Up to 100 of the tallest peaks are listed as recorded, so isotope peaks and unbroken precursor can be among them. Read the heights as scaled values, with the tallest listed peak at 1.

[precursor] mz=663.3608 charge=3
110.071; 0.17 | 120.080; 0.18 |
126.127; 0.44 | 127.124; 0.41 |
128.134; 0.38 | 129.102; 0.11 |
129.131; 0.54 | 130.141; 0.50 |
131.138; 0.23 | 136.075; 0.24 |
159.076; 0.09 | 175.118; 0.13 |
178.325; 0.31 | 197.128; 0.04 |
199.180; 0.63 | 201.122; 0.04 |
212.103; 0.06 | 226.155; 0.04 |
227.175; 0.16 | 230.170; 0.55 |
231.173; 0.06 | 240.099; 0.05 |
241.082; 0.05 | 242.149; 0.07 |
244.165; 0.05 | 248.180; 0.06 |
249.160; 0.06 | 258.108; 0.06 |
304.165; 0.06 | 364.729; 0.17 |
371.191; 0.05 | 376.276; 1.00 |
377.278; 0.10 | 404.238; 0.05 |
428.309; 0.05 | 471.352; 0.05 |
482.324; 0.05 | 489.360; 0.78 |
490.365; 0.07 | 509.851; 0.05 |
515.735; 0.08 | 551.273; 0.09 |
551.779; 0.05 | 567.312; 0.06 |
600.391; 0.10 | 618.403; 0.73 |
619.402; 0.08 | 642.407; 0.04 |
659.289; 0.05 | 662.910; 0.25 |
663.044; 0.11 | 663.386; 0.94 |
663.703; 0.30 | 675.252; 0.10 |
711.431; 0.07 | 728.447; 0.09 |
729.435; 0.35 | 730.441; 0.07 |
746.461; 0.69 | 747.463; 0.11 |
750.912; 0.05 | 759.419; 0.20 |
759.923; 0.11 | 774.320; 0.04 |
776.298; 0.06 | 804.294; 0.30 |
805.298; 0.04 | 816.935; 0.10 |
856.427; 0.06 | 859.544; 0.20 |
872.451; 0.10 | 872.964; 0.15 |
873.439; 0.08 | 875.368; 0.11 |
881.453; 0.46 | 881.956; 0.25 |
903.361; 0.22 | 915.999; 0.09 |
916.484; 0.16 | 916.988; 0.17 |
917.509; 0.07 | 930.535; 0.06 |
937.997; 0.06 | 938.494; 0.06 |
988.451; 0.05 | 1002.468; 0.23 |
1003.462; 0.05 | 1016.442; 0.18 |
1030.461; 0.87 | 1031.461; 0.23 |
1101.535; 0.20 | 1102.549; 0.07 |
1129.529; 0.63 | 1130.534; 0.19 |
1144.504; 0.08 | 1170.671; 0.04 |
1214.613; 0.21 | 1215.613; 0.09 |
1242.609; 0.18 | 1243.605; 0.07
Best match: LIEDGRGC(cam)EVIQEIK(tmt) (very high)
Modified residues: carbamidomethylation on C8 and a TMT 6/10/11-plex tag on K15
Calculated mass: 1987.0611 Da
Matched intensity: 69%
Bond coverage: 10 of 14
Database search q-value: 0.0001
From protein: RNA-binding protein RO60 (RO60, P10155)
Protein positions: 64-78
Protein's organism: Homo sapiens
Neutral mass: 1987.061 Da
Order not fixed by the main ion series: G5-E9
Marked peaks:
y1: 376.276
b9: 1030.461
y2: 489.360
y3: 618.403
y4: 746.461
a2: 199.180
b10: 1129.529
intact tag: 230.170
tag reporter: 129.131
tag reporter: 130.141
y13(2+): 881.453
tag reporter: 126.127
tag reporter: 127.124
tag reporter: 128.134
y4-17: 729.435
y13(2+) 13C: 881.956
b9 13C: 1031.461
a9: 1002.468
tag reporter: 131.138
a11: 1214.613
y11(2+): 759.419
a10: 1101.535
y5: 859.544
b10 13C: 1130.534
b11: 1242.609
y4-18(2+): 364.729
b2: 227.175
y4 13C: 747.463
y11(2+) 13C: 759.923
y12(2+): 816.935
y13-18(2+): 872.451
y3-18: 600.391
y1 13C: 377.278
y4-18: 728.447
a11 13C: 1215.613
b9(2+): 515.735
y3 13C: 619.402
y4-17 13C: 730.441
y2 13C: 490.365
b11 13C: 1243.605
int. IQ: 242.149
int. QE: 258.108
y14(2+): 937.997
intact tag 13C: 231.173
y14(2+) 13C: 938.494
int. IQE: 371.191
y11-17(2+): 750.912
y2-18: 471.352
a9 13C: 1003.462
int. QE-18: 240.099

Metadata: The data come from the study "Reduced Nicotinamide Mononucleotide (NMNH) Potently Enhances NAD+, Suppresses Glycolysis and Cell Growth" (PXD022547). Material from Homo sapiens was analysed. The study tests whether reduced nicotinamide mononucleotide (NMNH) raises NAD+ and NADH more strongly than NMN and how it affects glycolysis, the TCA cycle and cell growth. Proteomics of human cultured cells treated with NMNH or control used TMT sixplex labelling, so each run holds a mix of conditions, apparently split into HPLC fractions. Proteolysis was carried out with trypsin. For these measurements the instrument was Orbitrap Fusion Lumos and fragmentation was done by HCD.